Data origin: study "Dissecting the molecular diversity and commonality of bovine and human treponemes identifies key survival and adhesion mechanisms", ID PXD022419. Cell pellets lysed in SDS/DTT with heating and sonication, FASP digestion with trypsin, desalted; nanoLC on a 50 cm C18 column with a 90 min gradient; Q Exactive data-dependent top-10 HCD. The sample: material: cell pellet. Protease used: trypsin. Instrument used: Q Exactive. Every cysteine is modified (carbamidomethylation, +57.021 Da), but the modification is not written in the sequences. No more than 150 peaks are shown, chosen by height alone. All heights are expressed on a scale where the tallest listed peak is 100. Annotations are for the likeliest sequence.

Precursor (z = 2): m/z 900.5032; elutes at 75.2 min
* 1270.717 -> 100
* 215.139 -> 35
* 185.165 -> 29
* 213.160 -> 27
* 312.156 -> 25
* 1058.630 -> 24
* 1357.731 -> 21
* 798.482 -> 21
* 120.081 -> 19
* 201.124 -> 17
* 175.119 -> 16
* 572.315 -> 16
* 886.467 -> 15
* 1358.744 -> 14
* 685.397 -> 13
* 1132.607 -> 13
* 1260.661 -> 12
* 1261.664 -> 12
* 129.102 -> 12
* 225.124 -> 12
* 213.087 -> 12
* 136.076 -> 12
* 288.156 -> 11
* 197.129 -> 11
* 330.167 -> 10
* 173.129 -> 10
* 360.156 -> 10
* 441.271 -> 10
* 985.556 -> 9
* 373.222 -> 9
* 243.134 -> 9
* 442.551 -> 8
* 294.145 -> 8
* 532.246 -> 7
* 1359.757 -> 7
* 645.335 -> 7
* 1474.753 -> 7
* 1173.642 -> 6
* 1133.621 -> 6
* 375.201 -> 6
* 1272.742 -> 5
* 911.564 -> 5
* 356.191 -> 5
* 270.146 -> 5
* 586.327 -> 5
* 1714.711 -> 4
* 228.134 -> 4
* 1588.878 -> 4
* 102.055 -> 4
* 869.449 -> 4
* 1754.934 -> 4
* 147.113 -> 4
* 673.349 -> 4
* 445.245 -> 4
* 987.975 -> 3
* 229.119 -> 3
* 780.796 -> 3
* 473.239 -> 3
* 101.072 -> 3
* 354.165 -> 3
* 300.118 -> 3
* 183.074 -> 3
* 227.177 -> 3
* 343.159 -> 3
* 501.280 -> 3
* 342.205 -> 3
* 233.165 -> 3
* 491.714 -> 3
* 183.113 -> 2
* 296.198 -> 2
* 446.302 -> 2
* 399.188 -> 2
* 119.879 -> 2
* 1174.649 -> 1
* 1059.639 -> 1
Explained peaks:
| m/z | ion |
|---|---|
| 175.119 | y1 |
| 373.222 | y3 |
| 501.280 | y4 |
| 572.315 | y5 |
| 685.397 | y6 |
| 798.482 | y7 |
| 911.564 | y8 |
| 1058.630 | y9 |
| 1173.642 | y10 |
| 1270.717 | y11 |
| 1357.731 | y12 |
| 243.134 | b2 |
| 330.167 | b3 |
| 356.191 | y3-NH3 |
| 225.124 | b2-H2O |
| 312.156 | b3-H2O |
| 102.055 | a1 |
| 215.139 | a2 |
| 173.129 | internal-IS-CO |
| 183.113 | internal-IS-H2O |
| 201.124 | internal-IS |
| 213.087 | internal-PD |
| 227.177 | internal-LL |
| 270.146 | internal-SLS-H2O |
| 288.156 | internal-SLS |
| 300.118 | internal-SPD |
| 360.156 | internal-PDF |
| 473.239 | internal-PDFL |
| 586.327 | internal-PDFLL |
| 101.072 | imm. Q |
| 120.081 | imm. F |
| 1059.639 | y9 isotope |
| 1174.649 | y10 isotope |
| 1358.744 | y12 isotope |
| 1359.757 | y12 2nd isotope |
Best candidate: EISLSPDFLLIAQPTR 0.99
PTMs: none | Formula: C82H134N20O25 | Precursor mass error: +5.0 ppm | Share of listed intensity explained: 62% | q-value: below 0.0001 | Source protein: ABC transporter ATP-binding protein (yufO, A0A0B7GZ56) | Protein positions: 422-437 | Neutral mass: 1798.992 Da | Residues the ladder does not order: E1-I2, P14-T15
Further peaks fit a co-eluting peptide: VIIDVQFVQLLGGNER, charge 2, m/z 900.50; its peaks: b2 213.160, b4 441.271, y5 532.246, y6 645.335, y10 1132.607, y11 1260.661